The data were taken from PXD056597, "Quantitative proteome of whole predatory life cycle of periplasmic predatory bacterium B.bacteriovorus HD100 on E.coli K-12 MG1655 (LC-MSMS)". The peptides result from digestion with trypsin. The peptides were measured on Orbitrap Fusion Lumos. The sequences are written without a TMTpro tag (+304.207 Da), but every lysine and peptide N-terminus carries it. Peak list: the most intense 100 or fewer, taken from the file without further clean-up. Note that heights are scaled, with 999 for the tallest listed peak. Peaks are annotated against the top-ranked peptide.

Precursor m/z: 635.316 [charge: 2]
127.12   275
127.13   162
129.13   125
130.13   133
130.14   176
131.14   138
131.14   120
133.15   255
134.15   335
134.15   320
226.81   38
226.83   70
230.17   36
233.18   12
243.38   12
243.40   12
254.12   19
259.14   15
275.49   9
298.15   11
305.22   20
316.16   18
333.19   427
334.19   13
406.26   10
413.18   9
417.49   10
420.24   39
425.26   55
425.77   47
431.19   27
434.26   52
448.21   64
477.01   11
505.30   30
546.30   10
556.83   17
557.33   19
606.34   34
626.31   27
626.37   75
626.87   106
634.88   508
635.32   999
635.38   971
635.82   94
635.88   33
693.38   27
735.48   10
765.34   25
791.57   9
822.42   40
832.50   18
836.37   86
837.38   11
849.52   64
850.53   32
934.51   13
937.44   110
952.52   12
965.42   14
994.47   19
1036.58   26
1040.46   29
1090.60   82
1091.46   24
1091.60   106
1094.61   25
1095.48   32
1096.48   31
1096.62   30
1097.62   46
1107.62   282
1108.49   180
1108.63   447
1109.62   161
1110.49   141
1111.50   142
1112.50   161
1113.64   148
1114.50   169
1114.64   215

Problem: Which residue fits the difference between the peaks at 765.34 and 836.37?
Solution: Here the gap is 71.03, a match for alanine (A) with its residue mass of 71.04.

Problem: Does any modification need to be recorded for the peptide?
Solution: No modification to report.

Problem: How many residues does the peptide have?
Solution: 9 residues long.

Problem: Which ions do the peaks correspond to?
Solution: 127.12 [tag reporter] | 127.13 [tag reporter] | 129.13 [tag reporter] | 130.13 [tag reporter] | 130.14 [tag reporter] | 131.14 [tag reporter] | 131.14 [tag reporter] | 133.15 [tag reporter] | 134.15 [tag reporter] | 134.15 [tag reporter] | 259.14 [y2-NH3+] | 305.22 [intact tag] | 316.16 [y3-NH3+] | 333.19 [y3+] | 334.19 [y3+ isotope] | 406.26 [a1+] | 431.19 [y4-NH3+] | 434.26 [b1+] | 448.21 [y4+] | 505.30 [b2+] | 606.34 [b3+] | 626.31 [p-H2O++] | 635.32 [p++] | 635.82 [p++ isotope] | 693.38 [b4+] | 765.34 [y7+] | 822.42 [b5+] | 836.37 [y8+] | 837.38 [y8+ isotope] | 937.44 [b6+]

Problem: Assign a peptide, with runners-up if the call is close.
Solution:
#1 EATSEDGTR | 99%

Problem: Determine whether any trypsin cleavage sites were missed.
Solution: No missed cleavages.

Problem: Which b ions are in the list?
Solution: b1, b2, b3, b4, b5 and b6.

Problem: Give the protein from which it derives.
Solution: ABC-type organic solvent transporter, solute-binding periplasmic protein (Bd3120, Q6MIN3), residues 159 to 167.

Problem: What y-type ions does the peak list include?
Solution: y3, y4, y7 and y8.